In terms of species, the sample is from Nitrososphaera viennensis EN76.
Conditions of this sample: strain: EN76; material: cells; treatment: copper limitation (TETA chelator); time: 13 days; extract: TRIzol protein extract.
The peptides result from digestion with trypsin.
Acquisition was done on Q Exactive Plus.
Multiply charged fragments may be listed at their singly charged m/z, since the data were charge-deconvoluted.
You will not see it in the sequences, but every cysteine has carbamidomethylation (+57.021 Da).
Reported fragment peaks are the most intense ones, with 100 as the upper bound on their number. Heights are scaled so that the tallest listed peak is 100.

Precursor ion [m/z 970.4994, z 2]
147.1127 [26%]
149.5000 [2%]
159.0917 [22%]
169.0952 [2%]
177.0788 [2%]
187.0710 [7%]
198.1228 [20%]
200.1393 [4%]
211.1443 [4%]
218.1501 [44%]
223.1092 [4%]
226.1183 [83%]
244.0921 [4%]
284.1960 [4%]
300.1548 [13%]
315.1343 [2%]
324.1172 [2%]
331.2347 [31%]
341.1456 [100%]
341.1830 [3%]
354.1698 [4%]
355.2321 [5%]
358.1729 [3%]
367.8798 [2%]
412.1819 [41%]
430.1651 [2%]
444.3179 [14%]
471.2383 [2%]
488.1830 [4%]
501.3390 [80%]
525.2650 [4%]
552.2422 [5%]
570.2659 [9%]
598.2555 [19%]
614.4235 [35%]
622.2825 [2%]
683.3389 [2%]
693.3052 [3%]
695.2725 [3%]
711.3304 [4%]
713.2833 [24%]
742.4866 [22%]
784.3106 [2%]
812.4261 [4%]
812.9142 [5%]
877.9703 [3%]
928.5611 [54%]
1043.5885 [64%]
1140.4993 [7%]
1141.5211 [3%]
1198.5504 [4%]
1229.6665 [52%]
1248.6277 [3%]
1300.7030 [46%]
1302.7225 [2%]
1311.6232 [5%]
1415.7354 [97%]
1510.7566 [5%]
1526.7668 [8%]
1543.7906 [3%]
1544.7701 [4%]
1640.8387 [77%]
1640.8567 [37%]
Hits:
1. ADLPQDAWDWQIGLLAK (almost certain)
Modified residues: none
Molecular formula: C90H134N22O26
Theoretical neutral mass: 1938.9840 Da
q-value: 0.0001
Protein match: Probable cobyric acid synthase (cobQ, A0A060HUB3)
Position in protein: 251-267
Protein's organism: Nitrososphaera viennensis
Precursor neutral mass: 1938.984 Da
Residues whose order the peaks leave open: A1-D2
Assigned peaks:
147.1127: y1
218.1501: y2
331.2347: y3
444.3179: y4
501.3390: y5
614.4235: y6
742.4866: y7
928.5611: y8
1043.5885: y9
1229.6665: y10
1300.7030: y11
1415.7354: y12
1543.7906: y13
1640.8387: y14
187.0710: b2
300.1548: b3
525.2650: b5
711.3304: b7
200.1393: y2-H2O
1526.7668: y13-NH3
622.2825: b6-H2O
683.3389: a7
198.1228: internal-PQ-CO
211.1443: internal-LP
226.1183: internal-PQ
244.0921: internal-QD
284.1960: internal-IGL
341.1456: internal-PQD
355.2321: internal-GLLA
412.1819: internal-PQDA
159.0917: imm(W)